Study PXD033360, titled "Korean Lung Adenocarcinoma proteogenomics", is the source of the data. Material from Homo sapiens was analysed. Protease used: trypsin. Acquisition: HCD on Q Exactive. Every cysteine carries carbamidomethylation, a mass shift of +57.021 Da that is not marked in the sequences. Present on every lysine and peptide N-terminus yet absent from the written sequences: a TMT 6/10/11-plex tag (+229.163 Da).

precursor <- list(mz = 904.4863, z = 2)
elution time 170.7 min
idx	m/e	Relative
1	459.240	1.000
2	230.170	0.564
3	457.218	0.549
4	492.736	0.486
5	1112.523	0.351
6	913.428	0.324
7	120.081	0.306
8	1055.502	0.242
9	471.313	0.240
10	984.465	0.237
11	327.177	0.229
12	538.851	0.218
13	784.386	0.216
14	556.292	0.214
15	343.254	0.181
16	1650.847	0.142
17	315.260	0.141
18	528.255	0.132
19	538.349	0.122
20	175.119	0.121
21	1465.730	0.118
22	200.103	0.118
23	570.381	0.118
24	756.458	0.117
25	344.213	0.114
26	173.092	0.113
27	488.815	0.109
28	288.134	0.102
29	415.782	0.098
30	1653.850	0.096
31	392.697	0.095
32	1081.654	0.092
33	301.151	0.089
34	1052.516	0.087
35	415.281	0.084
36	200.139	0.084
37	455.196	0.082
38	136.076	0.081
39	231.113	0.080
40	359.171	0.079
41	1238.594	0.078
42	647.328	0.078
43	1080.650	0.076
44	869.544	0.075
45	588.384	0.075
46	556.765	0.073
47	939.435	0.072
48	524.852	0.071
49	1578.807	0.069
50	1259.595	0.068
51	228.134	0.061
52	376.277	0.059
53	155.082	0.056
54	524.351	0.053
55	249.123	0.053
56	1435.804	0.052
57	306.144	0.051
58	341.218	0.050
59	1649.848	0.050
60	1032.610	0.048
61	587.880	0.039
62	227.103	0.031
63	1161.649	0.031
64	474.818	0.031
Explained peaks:
175.119 y1+ +R
647.328 y5+
939.435 y7+ +YE
1052.516 y8+ +L
1238.594 y9+ +W
1465.730 y11+ +QV
343.254 b1+ +I
471.313 b2+ +Q
570.381 b3+ +V
756.458 b4+ +W
869.544 b5+ +L
1032.610 b6+ +Y
1161.649 b7+ +E
315.260 a1+
136.076 imm(Y)
230.170 intact tag
Sequences that fit:
1) IQVWLYEQVNMR - 99%
Molecular formula: C80[13C]4H131N20[15N]O21S; Theoretical neutral mass: 1806.9654 Da; Error: -4.0 ppm; Matched intensity: 23%; Source protein: Small nuclear ribonucleoprotein E (SNRPE, P62304)